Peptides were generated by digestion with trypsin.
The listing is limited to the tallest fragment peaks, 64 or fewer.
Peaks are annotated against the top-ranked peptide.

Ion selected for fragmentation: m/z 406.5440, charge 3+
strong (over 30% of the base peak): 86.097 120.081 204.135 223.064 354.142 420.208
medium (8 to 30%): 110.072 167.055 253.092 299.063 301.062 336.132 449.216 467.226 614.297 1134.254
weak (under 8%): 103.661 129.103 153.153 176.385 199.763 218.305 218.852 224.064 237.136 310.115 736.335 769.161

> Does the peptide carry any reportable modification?
No modifications to list.

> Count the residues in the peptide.
The peptide has 11 residues.

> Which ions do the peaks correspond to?
ion	m/z
F immonium	120.08
L/I immonium	86.10
y2	204.14
y4	420.21
b3	354.14
H immonium	110.07
b3-H2O	336.13
b4-H2O	449.22
b2	253.09
b5	614.30
b4	467.23
y1-H2O	129.10

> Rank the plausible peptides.
DHTLFALTDGK [firm]

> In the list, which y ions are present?
y2 and y4.